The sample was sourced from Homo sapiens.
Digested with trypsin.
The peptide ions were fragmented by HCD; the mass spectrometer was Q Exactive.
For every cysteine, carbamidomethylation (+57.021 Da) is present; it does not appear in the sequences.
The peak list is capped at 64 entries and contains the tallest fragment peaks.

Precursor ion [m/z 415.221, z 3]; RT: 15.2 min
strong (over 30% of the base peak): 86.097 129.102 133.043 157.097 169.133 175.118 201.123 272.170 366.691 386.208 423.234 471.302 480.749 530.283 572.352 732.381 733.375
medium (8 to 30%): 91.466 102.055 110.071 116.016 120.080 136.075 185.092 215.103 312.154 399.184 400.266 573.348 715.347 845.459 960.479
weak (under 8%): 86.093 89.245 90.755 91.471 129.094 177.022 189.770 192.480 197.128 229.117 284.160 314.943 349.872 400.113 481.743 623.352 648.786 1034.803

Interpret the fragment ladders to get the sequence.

Converting the precursor at m/z 415.221 (3+) to neutral mass gives 1242.641 Da.

y series, reading in from the C-terminus, initial value water plus a proton (19.018):
y1 175.118: +156.100 = R
y2 272.170: +97.052 = P
y3 400.266: +128.096 = K
y4 471.302: +71.036 = A
y5 572.352: +101.050 = T
y6 732.381: +160.029 = C(+57.02)
y7 845.459: +113.078 = L/I
y8 960.479: +115.020 = D
Last y -> MH+ (whole peptide): 283.17 = an open gap

b fragments, read from the N-terminus, starting with one proton (1.007):
b2 185.092: +184.085 = a mass that would fit P + S
b3 284.160: +99.068 = V
b4 399.184: +115.024 = D

Putting the steps together: <184.085>VDLCTAKPR. This is not a full sequence. Mass does not tell L from I, so L stands for either.

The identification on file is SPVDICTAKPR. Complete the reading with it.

SP accounts for the 184.085 gap (calc. 184.085).
The whole peptide comes to 1242.639 Da, against 1242.641 measured.

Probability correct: 0.99
Matched peaks: 86.10 [immonium L/I], 133.04 [immonium C(cam)], 157.10 [a2], 169.13 [int. PV-CO], 175.12 [y1], 185.09 [b2], 197.13 [int. PV], 201.12 [int. DI-CO], 215.10 [int. VD], 229.12 [int. DI], 272.17 [y2], 284.16 [b3], 312.15 [int. PVD], 366.69 [y6++], 386.21 [y10+++], 399.18 [b4], 400.27 [y3], 423.23 [y7++], 471.30 [y4], 480.75 [y8++], 530.28 [y9++], 572.35 [y5], 715.35 [y6-NH3], 732.38 [y6], 845.46 [y7], 960.48 [y8]